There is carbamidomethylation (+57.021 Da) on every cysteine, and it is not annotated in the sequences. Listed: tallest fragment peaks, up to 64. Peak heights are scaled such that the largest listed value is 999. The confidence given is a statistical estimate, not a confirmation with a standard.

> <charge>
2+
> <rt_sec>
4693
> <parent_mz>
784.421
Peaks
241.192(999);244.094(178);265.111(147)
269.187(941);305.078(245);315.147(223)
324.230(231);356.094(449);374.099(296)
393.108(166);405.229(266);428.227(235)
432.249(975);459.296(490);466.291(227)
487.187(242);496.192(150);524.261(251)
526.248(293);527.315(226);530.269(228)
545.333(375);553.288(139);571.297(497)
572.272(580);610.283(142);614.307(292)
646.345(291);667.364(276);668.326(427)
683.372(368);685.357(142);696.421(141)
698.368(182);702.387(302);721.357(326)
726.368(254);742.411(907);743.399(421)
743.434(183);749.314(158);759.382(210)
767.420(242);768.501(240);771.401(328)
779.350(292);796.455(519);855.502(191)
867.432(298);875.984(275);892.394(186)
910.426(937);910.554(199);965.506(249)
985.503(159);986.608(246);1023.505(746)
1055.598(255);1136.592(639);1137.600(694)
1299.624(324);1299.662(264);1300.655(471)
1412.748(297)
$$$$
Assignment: (+42.01)-LLYLLNQGESFTK
Probability: 0.90
Close rivals: none close
Modified residues: acetylation on the N-terminus
Bond coverage: 6 of 12
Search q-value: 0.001
Source protein: Coatomer subunit gamma (At4g34450, Q0WW26)
Protein positions: 53-65
Taxon: Arabidopsis thaliana
Order taken from the database: N6-Q7, G8-K13
Peak assignments:
241.192 a2
432.249 b3
269.187 b2
910.426 y8
1023.505 y9
1137.600 y10 13C
1136.592 y10
668.326 y6
545.333 b4
1412.748 y12
779.350 y7-17
1299.662 y11
527.315 b4-18
698.368 y12-17(2+)

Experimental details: Organism of origin: Arabidopsis thaliana. Experimental condition: extract: IgG bead affinity purification, in-gel tryptic digest. Proteins were digested with trypsin. Measured on maXis.